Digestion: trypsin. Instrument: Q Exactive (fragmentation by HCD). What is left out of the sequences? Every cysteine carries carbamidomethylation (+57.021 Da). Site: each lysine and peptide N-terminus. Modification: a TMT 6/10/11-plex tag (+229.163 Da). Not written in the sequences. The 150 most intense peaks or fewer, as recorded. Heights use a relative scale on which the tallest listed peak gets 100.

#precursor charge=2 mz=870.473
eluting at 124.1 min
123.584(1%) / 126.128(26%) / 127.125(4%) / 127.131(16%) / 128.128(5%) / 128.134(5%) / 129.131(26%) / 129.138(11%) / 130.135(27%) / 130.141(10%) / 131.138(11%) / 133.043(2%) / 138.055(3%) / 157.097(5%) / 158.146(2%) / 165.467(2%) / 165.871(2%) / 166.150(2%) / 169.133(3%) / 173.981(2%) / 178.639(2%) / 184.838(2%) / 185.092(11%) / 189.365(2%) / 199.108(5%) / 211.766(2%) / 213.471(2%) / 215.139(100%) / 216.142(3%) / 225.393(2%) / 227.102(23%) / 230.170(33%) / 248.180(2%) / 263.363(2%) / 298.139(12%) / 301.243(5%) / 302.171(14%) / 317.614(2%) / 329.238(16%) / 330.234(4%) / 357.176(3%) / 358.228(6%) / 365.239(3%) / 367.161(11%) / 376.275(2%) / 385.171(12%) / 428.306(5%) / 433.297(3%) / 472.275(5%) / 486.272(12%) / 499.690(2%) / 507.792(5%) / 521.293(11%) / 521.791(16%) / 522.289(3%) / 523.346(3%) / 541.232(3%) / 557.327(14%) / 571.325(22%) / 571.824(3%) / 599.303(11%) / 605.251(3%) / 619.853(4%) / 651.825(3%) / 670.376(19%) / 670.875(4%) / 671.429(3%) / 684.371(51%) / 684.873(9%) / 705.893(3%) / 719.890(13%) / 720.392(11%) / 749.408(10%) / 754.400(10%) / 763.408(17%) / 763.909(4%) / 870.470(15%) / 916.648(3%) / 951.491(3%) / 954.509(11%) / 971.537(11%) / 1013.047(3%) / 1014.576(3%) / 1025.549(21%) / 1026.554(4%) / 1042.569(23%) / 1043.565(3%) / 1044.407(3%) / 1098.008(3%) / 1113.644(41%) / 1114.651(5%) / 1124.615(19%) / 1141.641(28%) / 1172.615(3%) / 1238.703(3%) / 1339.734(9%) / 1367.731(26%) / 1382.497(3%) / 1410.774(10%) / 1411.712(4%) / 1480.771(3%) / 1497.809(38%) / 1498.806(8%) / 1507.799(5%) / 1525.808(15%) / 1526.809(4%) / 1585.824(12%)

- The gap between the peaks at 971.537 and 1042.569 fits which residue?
  The distance between the peaks is 71.032, which fits the residue mass of alanine (A), 71.037.

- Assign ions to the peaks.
  * 215.14 = y2 +PV
* 302.17 = y3 +S
* 599.30 = y6 +PEA
* 1411.71 = y13
* 329.24 = b1 +V
* 428.31 = b2 +V
* 971.54 = b6
* 1042.57 = b7 +A
* 521.79 = b7^2+
* 1141.64 = b8 +V
* 571.33 = b8^2+
* 1238.70 = b9 +P
* 619.85 = b9^2+
* 1367.73 = b10 +E
* 684.37 = b10^2+
* 719.89 = b11^2+ +A
* 1525.81 = b12 +S
* 763.41 = b12^2+
* 954.51 = b6-17
* 1025.55 = b7-17
* 1124.62 = b8-17
* 1507.80 = b12-18
* 754.40 = b12-18^2+
* 301.24 = a1
* 1014.58 = a7
* 1113.64 = a8
* 1339.73 = a10
* 1497.81 = a12
* 870.47 = parent^2+
* 157.10 = internal SP-28
* 185.09 = internal SP
* 199.11 = internal PE-28
* 227.10 = internal PE
* 298.14 = internal PEA
* 385.17 = internal PEAS
* 230.17 = cleaved tag
* 126.13 = reporter ion
* 127.13 = reporter ion
* 127.13 = reporter ion
* 128.13 = reporter ion
* 128.13 = reporter ion
* 129.13 = reporter ion
* 129.14 = reporter ion
* 130.14 = reporter ion
* 130.14 = reporter ion
* 131.14 = reporter ion
* 216.14 = y2 iso1
* 522.29 = b7^2+ iso1
* 571.82 = b8^2+ iso1
* 684.87 = b10^2+ iso1
* 720.39 = b11^2+ iso1
* 763.91 = b12^2+ iso1
* 1026.55 = b7-17 iso1
* 1043.57 = b7 iso1
* 1114.65 = a8 iso1
* 1498.81 = a12 iso1
* 1526.81 = b12 iso1

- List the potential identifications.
  1) VVEREEAVPEASPV	99%

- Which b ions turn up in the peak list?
  b1, b2, b6, b7, b8, b9, b10, b11 and b12.

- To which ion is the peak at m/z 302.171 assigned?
  The signal at m/z 302.171 is annotated y3: the last 3 residues (SPV), charge 1+.